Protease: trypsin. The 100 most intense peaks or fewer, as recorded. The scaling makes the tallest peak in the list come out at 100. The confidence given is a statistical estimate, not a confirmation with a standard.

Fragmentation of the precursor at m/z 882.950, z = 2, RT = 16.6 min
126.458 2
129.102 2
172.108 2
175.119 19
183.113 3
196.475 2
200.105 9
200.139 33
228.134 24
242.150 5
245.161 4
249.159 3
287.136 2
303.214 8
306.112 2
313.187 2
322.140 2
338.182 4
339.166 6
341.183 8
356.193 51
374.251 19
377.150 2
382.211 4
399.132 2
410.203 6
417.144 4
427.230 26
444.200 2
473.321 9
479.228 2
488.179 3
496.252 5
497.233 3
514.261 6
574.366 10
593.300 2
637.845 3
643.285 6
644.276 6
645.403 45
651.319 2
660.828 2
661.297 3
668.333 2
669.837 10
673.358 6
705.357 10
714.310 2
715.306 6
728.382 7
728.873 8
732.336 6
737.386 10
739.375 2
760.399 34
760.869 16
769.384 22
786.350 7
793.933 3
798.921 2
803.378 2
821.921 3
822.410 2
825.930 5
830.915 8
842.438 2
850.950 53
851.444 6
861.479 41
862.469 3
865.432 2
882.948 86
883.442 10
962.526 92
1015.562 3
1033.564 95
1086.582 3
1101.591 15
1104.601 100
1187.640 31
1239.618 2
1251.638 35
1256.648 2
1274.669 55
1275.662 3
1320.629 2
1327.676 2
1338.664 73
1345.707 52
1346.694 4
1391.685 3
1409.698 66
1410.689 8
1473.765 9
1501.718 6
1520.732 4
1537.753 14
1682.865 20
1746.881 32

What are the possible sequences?
NLQASM[+15.9949]AATTDATVAKR [0.99]

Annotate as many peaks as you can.
172.108	QA-CO internal
175.119	y1
200.105	QA internal
200.139	a2
228.134	b2
242.150	LQ internal
287.136	QAS internal
303.214	y2
306.112	ASM[+15.9949] internal
313.187	LQA internal
338.182	b3-H2O
339.166	b3-NH3
356.193	b3
374.251	y3
377.150	ASM[+15.9949]A internal
410.203	b4-NH3
427.230	b4
473.321	y4
496.252	b5-H2O
497.233	b5-NH3
514.261	b5
574.366	y5
643.285	b6-H2O
644.276	b6-NH3
645.403	y6
660.828	y13-H2O 2+
661.297	b6
668.333	b7-CH4SO
669.837	y13 2+
673.358	y14-CH4SO 2+
705.357	y14 2+
715.306	b7-NH3
732.336	b7
737.386	y15-CH4SO 2+
739.375	b8-CH4SO
760.869	y15-NH3 2+
769.384	y15 2+
786.350	b8-NH3
793.933	y16-CH4SO 2+
803.378	b8
825.930	y16 2+
850.950	precursor-CH4SO 2+
851.444	precursor-CH4SO 2+ M+1
861.479	y8
882.948	precursor 2+
883.442	precursor 2+ M+1
962.526	y9
1015.562	y10-H2O
1033.564	y10
1086.582	y11-H2O
1104.601	y11
1187.640	y12-CH4SO
1251.638	y12
1274.669	y13-CH4SO
1275.662	y13-CH4SO M+1
1338.664	y13
1345.707	y14-CH4SO
1391.685	y14-H2O
1409.698	y14
1410.689	y14 M+1
1473.765	y15-CH4SO
1520.732	y15-NH3
1537.753	y15